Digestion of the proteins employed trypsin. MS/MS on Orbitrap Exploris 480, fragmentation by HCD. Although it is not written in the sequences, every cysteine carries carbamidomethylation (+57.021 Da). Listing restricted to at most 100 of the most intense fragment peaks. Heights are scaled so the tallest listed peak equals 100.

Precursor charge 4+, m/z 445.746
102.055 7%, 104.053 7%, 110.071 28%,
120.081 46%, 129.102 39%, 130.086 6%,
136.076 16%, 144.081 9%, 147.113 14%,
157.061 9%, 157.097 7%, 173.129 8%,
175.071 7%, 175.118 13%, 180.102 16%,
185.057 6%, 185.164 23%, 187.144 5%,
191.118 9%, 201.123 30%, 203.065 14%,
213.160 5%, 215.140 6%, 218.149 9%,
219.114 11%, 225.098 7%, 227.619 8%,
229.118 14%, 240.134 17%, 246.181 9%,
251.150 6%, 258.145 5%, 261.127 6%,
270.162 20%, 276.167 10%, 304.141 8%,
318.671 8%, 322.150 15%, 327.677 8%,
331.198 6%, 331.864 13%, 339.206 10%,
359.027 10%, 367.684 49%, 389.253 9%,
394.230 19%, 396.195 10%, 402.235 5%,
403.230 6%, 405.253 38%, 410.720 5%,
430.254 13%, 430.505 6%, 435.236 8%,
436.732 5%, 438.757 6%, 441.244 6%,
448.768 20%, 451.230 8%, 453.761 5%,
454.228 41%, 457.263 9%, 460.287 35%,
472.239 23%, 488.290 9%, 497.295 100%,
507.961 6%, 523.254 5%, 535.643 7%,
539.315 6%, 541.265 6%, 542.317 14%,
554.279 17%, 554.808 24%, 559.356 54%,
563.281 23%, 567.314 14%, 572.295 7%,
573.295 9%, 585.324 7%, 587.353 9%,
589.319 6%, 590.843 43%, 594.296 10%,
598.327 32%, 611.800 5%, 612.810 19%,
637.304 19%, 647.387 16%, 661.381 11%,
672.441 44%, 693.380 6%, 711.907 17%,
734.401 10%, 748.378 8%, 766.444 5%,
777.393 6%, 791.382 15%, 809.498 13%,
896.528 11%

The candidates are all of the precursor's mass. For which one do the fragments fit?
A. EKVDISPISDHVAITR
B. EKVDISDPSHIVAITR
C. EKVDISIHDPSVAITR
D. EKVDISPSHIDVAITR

B fits best.

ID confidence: near certain
Fragment ions: 102.055 -> a1 | 110.071 -> imm H | 173.129 -> internal IS-CO | 175.071 -> internal SD-CO | 175.118 -> y1 | 185.057 -> internal SD-H2O | 185.164 -> internal IV-CO | 187.144 -> internal IT-CO | 201.123 -> internal IS | 203.065 -> internal SD | 213.160 -> internal IV | 215.140 -> internal IT | 225.098 -> internal SH | 227.619 -> b4-H2O++ | 229.118 -> internal DI | 240.134 -> b2-H2O | 251.150 -> internal HI | 258.145 -> b2 | 276.167 -> y2 | 304.141 -> internal PSH-H2O | 322.150 -> internal PSH | 327.677 -> b6-H2O++ | 331.864 -> y9+++ | 339.206 -> b3-H2O | 389.253 -> y3 | 405.253 -> y7++ | 435.236 -> internal PSHI | 441.244 -> parent-H2O++++ | 448.768 -> y8++ | 454.228 -> b4-H2O | 460.287 -> y4 | 472.239 -> b4 | 488.290 -> y9-H2O++ | 497.295 -> y9++ | 554.808 -> y10++ | 559.356 -> y5 | 567.314 -> b5-H2O | 585.324 -> b5 | 589.319 -> y11-H2O++ | 598.327 -> y11++ | 672.441 -> y6 | 809.498 -> y7 | 896.528 -> y8